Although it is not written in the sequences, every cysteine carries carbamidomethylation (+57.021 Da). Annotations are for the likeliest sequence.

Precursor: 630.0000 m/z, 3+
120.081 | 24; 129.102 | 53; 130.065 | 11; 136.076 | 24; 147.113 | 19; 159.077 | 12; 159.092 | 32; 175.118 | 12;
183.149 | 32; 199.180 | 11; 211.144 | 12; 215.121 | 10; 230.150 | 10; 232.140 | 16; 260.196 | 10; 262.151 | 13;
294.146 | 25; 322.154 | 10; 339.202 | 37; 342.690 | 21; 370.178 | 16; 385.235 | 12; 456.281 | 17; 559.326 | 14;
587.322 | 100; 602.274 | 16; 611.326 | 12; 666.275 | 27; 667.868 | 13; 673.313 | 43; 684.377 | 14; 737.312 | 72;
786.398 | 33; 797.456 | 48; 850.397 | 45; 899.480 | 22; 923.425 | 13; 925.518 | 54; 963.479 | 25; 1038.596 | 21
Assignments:
147.113 → y1 +K
294.146 → y2 +M[+15.9949]
666.275 → y5 +NEE
737.312 → y6 +A
850.397 → y7 +L
963.479 → y8 +I
456.281 → b4
587.322 → b5 +M
684.377 → b6 +P
342.690 → b6 2+
797.456 → b7 +I
925.518 → b8 +Q
1038.596 → b9 +I
129.102 → y1-H2O
230.150 → y2-CH4SO
602.274 → y5-CH4SO
673.313 → y6-CH4SO
786.398 → y7-CH4SO
899.480 → y8-CH4SO
339.202 → b3-H2O
559.326 → a5
183.149 → int(PI-CO)
211.144 → int(PI)
First choice: KIDVMPIQILANEEM[+15.9949]K 99%
Formula: C82H142N20O26S2
Monoisotopic mass: 1886.9846 Da
Precursor mass error: -3.4 ppm
Protein match: Adhesion G protein-coupled receptor F5 (ADGRF5, Q8IZF2)
Position in protein: 364-379
Species: Homo sapiens
Order taken from the database: K1-V4, N12-E14

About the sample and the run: Biological source: Homo sapiens. The sample: material: urine; clinical group: healthy; extract: protein fraction (ultrafiltration retentate, digested); fraction: fraction 6; method: LC-MS/MS, Q Exactive. Fragmentation was done with HCD.